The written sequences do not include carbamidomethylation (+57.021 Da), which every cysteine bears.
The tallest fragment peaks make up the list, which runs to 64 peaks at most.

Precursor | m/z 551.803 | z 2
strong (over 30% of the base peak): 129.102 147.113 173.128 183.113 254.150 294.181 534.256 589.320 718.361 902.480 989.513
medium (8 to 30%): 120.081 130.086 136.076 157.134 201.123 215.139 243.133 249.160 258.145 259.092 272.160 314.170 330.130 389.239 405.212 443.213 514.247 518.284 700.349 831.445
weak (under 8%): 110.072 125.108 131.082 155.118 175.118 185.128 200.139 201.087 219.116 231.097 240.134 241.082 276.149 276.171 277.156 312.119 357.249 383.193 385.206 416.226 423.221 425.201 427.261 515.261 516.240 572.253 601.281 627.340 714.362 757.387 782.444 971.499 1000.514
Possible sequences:
- LSAIEAELEK (99%)
Modified residues: none; Elemental formula: C48H83N11O18; Calculated monoisotopic mass: 1101.5918 Da; Intensity explained: 61%; Source protein: Chromogranin-A (CHGA, P10645); Species: Homo sapiens; Precursor neutral mass: 1101.591 Da; Residues whose order the peaks leave open: L8-E9
Annotation:
129.102: y1-H2O
130.086: y1-NH3
147.113: y1
157.134: int AI-CO
173.128: a2
183.113: b2-H2O
185.128: int AI
201.087: int EA
201.123: b2
215.139: int IE-CO
243.133: int IE
254.150: b3-H2O
258.145: y2-H2O
272.160: b3
312.119: int EAE-H2O
314.170: int AIE
330.130: int EAE
385.206: int AIEA
389.239: y3
416.226: y7^2
443.213: int IEAE
518.284: y4
589.320: y5
700.349: y6-H2O
714.362: b7
718.361: y6
831.445: y7
902.480: y8
971.499: y9-H2O
989.513: y9

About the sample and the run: The sample was sourced from Homo sapiens. Fragmentation: HCD.